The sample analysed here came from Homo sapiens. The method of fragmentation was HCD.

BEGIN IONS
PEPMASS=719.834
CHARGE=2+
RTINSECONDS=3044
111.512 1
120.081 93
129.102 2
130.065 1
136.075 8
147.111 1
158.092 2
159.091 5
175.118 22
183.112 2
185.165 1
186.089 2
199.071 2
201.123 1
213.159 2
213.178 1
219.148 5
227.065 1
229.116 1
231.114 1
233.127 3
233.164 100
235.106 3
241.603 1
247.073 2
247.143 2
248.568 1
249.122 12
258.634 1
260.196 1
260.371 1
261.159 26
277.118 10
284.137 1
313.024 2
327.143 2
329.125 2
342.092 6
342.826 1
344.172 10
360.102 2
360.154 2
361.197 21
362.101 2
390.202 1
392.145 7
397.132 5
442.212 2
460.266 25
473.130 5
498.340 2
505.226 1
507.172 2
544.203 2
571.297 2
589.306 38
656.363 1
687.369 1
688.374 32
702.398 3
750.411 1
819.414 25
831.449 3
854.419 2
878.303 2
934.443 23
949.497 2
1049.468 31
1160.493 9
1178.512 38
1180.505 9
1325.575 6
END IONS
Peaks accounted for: y_1 at 175.118, y_2 at 361.197, y_3 at 460.266, y_4 at 589.306, y_5 at 688.374, y_6 at 819.414, y_7 at 934.443, y_8 at 1049.468, y_9 at 1178.512, y_10 at 1325.575, b_2 at 261.159, b_3 at 390.202, b_4 at 505.226, y_1-NH3 at 158.092, y_2-NH3 at 344.172, y_4-H2O at 571.297, y_9-H2O at 1160.493, a_2 at 233.164, VE-CO internal at 201.123, VE internal at 229.116, MV internal at 231.114, DM internal at 247.073, FE-CO internal at 249.122, FE internal at 277.118, EDD-H2O internal at 342.092, EDD internal at 360.102, DDM internal at 362.101, FED internal at 392.145, FEDD internal at 507.172, imm F at 120.081, imm W at 159.091
ID: LFEDDMVEVWR
Confidence: near certain, 99%
Modifications: none | Chemical formula: C65H95N15O20S | Theoretical neutral mass: 1437.6599 Da | Bonds covered: 10 of 10 | From protein: Sphingomyelin phosphodiesterase (SMPD1, P17405) | Taxon: Homo sapiens | Neutral mass: 1437.653 Da